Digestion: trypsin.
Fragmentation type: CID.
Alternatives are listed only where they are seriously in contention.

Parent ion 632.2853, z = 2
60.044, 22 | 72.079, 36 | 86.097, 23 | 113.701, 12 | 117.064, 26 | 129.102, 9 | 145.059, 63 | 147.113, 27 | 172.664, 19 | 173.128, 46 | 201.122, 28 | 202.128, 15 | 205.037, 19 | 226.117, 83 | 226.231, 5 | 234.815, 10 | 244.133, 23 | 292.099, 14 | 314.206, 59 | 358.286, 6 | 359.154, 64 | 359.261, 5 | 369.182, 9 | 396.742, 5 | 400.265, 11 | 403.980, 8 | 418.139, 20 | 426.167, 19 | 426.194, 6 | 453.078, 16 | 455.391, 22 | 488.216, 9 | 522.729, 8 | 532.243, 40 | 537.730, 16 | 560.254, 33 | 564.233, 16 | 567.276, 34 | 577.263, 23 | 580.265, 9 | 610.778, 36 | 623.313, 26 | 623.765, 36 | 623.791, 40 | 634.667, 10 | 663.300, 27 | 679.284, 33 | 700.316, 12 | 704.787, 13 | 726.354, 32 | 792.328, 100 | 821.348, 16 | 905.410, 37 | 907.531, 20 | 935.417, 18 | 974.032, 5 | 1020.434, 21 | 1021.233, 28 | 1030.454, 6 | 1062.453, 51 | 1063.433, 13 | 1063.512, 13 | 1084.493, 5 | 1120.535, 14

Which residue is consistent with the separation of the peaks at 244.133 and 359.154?
The gap amounts to 115.021; the matching residue is aspartate (D) at residue mass 115.027.

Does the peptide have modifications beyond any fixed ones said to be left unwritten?
Yes. Mods: carbamylation on the N-terminus and carbamidomethylation on C7.

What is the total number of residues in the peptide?
It contains 10 residues.

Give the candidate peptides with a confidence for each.
(carb)-TVDLNNC(cam)QEK (90%)

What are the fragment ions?
147.113 y1, 564.233 y4, 792.328 y6, 905.410 y7, 1020.434 y8, 560.254 y9(2+), 145.059 b1, 244.133 b2, 359.154 b3, 700.316 b6, 129.102 y1-18, 226.117 b2-18, 117.064 a1, 623.765 precursor-17(2+), 418.139 internal C(cam)QE, 72.079 immonium V, 86.097 immonium L/I

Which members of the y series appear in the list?
y1, y4, y6, y7, y8 and y9.

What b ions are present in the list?
b1, b2, b3 and b6.

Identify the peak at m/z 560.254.
The signal at m/z 560.254 corresponds to y9(2+), namely the last 9 residues (VDLNNCQEK), charge 2+.

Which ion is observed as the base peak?
That's y6 at m/z 792.328, in other words the last 6 residues (NNCQEK), charge 1+.